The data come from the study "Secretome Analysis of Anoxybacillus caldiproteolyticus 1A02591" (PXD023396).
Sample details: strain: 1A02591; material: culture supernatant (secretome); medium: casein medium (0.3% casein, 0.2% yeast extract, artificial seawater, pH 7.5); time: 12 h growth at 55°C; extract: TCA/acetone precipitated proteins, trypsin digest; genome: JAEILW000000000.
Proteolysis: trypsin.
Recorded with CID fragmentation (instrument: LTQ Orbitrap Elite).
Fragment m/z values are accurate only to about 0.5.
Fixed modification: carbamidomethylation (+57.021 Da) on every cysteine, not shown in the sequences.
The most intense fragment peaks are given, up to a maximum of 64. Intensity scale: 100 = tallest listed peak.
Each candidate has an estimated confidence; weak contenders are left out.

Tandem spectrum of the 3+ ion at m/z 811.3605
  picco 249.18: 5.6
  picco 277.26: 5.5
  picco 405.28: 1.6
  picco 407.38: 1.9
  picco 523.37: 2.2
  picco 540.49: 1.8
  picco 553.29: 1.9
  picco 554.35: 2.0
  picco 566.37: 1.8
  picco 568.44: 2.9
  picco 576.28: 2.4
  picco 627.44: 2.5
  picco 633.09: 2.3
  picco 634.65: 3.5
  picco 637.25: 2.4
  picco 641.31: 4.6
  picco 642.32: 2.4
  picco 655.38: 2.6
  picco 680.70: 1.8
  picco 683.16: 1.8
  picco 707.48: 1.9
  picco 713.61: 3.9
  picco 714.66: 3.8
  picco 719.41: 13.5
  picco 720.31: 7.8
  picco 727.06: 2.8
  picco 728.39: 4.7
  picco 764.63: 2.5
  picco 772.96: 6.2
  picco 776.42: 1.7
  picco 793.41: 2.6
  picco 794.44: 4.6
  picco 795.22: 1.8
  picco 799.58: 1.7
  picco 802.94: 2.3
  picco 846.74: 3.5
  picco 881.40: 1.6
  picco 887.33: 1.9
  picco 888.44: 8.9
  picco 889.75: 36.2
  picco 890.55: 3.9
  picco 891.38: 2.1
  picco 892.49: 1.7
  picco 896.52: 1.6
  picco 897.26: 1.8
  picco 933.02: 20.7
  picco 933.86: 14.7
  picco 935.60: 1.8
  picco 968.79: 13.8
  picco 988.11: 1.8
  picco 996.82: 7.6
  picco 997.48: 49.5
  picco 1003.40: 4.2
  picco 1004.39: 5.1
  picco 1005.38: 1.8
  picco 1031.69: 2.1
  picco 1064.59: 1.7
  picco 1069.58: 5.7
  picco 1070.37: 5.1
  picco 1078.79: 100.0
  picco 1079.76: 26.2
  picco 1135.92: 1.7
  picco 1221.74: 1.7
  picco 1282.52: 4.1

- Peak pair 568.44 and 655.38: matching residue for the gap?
  The interval measures 86.94 and matches serine (S), residue mass 87.03.

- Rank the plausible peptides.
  {"YLYGASPSRTDAFDCSSFTMR": "99%"}

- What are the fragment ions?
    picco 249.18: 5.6 n/a
  picco 277.26: 5.5 b2
  picco 405.28: 1.6 n/a
  picco 407.38: 1.9 n/a
  picco 523.37: 2.2 n/a
  picco 540.49: 1.8 n/a
  picco 553.29: 1.9 n/a
  picco 554.35: 2.0 y4
  picco 566.37: 1.8 n/a
  picco 568.44: 2.9 b5
  picco 576.28: 2.4 n/a
  picco 627.44: 2.5 n/a
  picco 633.09: 2.3 n/a
  picco 634.65: 3.5 n/a
  picco 637.25: 2.4 b6-H2O
  picco 641.31: 4.6 y5
  picco 642.32: 2.4 y5 isotope
  picco 655.38: 2.6 b6
  picco 680.70: 1.8 n/a
  picco 683.16: 1.8 n/a
  picco 707.48: 1.9 n/a
  picco 713.61: 3.9 n/a
  picco 714.66: 3.8 n/a
  picco 719.41: 13.5 y12++ or y19+++
  picco 720.31: 7.8 n/a
  picco 727.06: 2.8 n/a
  picco 728.39: 4.7 y6
  picco 764.63: 2.5 n/a
  picco 772.96: 6.2 b14++
  picco 776.42: 1.7 n/a
  picco 793.41: 2.6 n/a
  picco 794.44: 4.6 n/a
  picco 795.22: 1.8 n/a
  picco 799.58: 1.7 n/a
  picco 802.94: 2.3 n/a
  picco 846.74: 3.5 n/a
  picco 881.40: 1.6 n/a
  picco 887.33: 1.9 n/a
  picco 888.44: 8.9 y7
  picco 889.75: 36.2 y15++
  picco 890.55: 3.9 n/a
  picco 891.38: 2.1 n/a
  picco 892.49: 1.7 n/a
  picco 896.52: 1.6 n/a
  picco 897.26: 1.8 n/a
  picco 933.02: 20.7 y16++
  picco 933.86: 14.7 n/a
  picco 935.60: 1.8 n/a
  picco 968.79: 13.8 y17++
  picco 988.11: 1.8 n/a
  picco 996.82: 7.6 n/a
  picco 997.48: 49.5 n/a
  picco 1003.40: 4.2 y8
  picco 1004.39: 5.1 n/a
  picco 1005.38: 1.8 n/a
  picco 1031.69: 2.1 n/a
  picco 1064.59: 1.7 n/a
  picco 1069.58: 5.7 y19-H2O++
  picco 1070.37: 5.1 n/a
  picco 1078.79: 100.0 y19++
  picco 1079.76: 26.2 n/a
  picco 1135.92: 1.7 n/a
  picco 1221.74: 1.7 n/a
  picco 1282.52: 4.1 b12

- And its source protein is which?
  Peptidoglycan endopeptidase LytE (HNR31_002830, A0A7V9Z8J9), residues 255 to 275.

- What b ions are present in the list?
  b2, b5, b6, b12 and b14.

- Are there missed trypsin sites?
  Missed sites: 1, after R9.